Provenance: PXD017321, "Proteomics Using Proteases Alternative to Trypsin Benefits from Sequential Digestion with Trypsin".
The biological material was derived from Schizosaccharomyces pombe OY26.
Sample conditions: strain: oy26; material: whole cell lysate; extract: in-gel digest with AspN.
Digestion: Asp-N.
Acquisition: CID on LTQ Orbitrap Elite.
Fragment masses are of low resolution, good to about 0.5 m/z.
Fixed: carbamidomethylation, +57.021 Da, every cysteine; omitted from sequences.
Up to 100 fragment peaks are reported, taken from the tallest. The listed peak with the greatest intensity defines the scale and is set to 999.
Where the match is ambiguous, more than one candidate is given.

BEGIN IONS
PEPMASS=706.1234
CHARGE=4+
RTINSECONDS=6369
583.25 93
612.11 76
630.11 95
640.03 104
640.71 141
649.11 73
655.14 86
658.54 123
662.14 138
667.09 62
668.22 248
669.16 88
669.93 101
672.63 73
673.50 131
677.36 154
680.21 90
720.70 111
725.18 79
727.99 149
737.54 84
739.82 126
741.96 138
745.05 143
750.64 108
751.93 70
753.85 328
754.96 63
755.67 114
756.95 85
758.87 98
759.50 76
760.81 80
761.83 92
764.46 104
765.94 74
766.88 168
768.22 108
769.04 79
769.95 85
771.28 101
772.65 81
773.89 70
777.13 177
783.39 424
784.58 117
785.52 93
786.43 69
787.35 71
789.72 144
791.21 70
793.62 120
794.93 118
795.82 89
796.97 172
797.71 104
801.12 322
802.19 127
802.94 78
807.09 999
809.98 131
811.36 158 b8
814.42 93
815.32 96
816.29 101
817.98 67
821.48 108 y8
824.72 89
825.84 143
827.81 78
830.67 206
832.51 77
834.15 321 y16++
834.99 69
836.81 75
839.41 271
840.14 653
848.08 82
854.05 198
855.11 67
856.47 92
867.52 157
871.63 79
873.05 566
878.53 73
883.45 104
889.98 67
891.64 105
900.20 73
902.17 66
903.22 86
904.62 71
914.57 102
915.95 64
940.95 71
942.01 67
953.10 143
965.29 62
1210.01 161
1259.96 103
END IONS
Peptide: DIKAAIKAASEGPMKGVLGYTEDAVVST
Estimated confidence: 90%
Mods: none
Formula: C123H205N31O42S
Theoretical neutral mass: 2820.4579 Da
Cleavages seen: 3 of 27
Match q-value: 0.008
Protein: Glyceraldehyde-3-phosphate dehydrogenase 1 (tdh1, P78958)
Precursor neutral mass: 2820.464 Da